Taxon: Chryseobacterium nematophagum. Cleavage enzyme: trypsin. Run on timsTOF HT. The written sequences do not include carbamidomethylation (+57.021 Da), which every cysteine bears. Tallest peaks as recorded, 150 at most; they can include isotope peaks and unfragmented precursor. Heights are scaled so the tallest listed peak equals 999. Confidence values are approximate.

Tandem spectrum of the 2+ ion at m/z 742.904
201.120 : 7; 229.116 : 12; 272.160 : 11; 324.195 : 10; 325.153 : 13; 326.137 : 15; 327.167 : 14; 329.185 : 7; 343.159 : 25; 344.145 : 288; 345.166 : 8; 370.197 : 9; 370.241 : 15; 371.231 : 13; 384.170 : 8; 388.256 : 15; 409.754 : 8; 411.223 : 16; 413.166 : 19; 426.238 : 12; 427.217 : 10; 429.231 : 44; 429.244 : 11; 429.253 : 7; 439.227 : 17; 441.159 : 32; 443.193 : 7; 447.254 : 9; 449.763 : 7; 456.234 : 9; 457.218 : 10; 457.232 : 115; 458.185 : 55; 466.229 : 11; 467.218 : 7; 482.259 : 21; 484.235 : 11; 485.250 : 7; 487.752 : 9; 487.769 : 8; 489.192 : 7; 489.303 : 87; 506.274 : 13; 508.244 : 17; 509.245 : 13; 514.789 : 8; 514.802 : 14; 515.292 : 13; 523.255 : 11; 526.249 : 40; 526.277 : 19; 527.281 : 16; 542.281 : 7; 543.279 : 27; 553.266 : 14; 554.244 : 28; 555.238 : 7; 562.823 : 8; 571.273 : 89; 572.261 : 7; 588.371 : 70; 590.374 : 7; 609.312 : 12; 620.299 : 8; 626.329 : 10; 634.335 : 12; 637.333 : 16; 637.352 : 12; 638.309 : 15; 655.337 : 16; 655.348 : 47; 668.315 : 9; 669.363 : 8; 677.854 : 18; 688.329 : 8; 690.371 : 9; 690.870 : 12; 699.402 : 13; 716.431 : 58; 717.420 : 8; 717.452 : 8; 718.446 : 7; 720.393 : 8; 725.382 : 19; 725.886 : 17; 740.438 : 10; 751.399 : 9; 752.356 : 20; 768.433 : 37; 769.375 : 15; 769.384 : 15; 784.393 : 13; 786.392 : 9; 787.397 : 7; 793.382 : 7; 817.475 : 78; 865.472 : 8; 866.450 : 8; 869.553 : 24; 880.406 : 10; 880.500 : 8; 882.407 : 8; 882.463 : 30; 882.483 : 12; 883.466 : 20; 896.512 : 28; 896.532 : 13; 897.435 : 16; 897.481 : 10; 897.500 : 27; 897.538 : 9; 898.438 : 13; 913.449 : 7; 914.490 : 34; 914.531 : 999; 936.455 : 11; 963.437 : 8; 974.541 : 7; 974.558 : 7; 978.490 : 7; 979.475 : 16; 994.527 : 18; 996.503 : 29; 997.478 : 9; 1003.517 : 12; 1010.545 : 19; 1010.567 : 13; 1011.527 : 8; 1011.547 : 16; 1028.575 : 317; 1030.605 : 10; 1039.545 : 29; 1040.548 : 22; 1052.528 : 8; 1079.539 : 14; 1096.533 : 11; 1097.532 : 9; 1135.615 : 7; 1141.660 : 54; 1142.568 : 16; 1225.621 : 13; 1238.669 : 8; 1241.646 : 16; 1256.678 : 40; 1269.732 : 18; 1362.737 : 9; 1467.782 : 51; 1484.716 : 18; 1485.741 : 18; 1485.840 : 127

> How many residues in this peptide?
13 residues.

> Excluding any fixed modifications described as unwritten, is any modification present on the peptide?
Yes, it is modified: deamidation on N3.

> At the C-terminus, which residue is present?
Lysine, written K.

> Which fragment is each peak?
y3+ +QIK 388.256, y4+ +T 489.303, y5+ +V 588.371, y6+ +Q 716.431, y7+ +T 817.475, y8+ +P 914.531, y9+ +N 1028.575, y9++ 514.789, y10+ +L 1141.660, y11+ +N[Deamidated] 1256.678, b2+ +DL 229.116, b3+ +N[Deamidated] 344.145, b4+ +L 457.232, b5+ +N 571.273, b7+ +PT 769.375, b8+ +Q 897.435, b9+ +V 996.503, y3-NH3+ 371.231, y6-NH3+ 699.402, y8-NH3+ 897.500, y9-H2O+ 1010.567, y9-NH3++ 506.274, y10-NH3++ 562.823, y11-H2O+ 1238.669, b3-H2O+ 326.137, b5-H2O+ 553.266, b5-NH3+ 554.244, b8-NH3+ 880.406, b9-H2O+ 978.490, b9-NH3+ 979.475, b10-H2O+ 1079.539, a5+ 543.279, int(PTQ) 327.167, int(TQV) 329.185, int(LNPT) 426.238, int(PTQVT) 527.281, int(PTQVTQ) 655.337

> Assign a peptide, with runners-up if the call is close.
DLN[Deamidated]LNPTQVTQIK (confidence 99%)